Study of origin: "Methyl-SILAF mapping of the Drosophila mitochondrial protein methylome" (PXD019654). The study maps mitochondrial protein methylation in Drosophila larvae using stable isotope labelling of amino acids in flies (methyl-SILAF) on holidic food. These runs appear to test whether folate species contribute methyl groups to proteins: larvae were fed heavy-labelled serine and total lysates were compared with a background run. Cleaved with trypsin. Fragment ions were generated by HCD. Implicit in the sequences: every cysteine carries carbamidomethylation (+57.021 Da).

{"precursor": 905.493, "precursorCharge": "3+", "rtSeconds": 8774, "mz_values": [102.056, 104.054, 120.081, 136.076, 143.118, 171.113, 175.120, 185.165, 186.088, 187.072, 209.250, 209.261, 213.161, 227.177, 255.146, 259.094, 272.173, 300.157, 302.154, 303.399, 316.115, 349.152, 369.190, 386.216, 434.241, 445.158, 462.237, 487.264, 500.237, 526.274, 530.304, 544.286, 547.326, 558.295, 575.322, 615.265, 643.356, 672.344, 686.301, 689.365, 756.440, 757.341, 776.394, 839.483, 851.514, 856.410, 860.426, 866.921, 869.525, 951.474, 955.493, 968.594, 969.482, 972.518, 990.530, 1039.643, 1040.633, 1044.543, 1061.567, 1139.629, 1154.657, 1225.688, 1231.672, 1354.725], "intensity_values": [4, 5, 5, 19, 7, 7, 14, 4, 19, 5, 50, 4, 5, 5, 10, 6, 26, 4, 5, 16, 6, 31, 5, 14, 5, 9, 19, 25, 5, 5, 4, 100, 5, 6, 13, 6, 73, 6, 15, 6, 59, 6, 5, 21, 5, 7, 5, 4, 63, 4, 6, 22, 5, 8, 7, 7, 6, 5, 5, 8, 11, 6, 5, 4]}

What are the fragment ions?
175.12 (y(1) +R), 272.17 (y(2) +P), 386.22 (y(3) +N), 487.26 (y(4) +T), 544.29 (y(5) +G), 643.36 (y(6) +V), 756.44 (y(7) +L), 869.53 (y(8) +L), 968.59 (y(9) +V), 1154.66 (y(11) +DA), 1225.69 (y(12) +A), 186.09 (b(2) +AN), 349.15 (b(3) +Y), 462.24 (b(4) +L), 575.32 (b(5) +L), 689.37 (b(6) +N), 776.39 (b(7) +S), 990.53 (b(9) +TI), 1061.57 (b(10) +A), 1231.67 (b(12) +GL), 255.15 (y(2)-NH3), 369.19 (y(3)-NH3), 526.27 (y(5)-H2O), 851.51 (y(8)-H2O), 558.30 (b(5)-NH3), 672.34 (b(6)-NH3), 860.43 (b(8)-NH3), 972.52 (b(9)-H2O), 1044.54 (b(10)-NH3), 434.24 (a(4)), 547.33 (a(5)), 143.12 (internal GL-CO), 171.11 (internal GL), 185.17 (internal VL-CO), 187.07 (internal AD), 213.16 (internal VL), 227.18 (internal LL), 259.09 (internal EE), 300.16 (internal GLE), 316.12 (internal EAD), 445.16 (internal EEAD), 102.06 (Imm-E), 136.08 (Imm-Y)

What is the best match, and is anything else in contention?
ANYLLNSTIAGLEEADAVLLVGTNPR
How sure: fairly high

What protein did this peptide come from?
NADH-ubiquinone oxidoreductase 75 kDa subunit, mitochondrial (ND-75, Q94511), residues 394 to 419; the same sequence is also encoded elsewhere (other genes: 1).

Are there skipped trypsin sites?
Zero missed sites.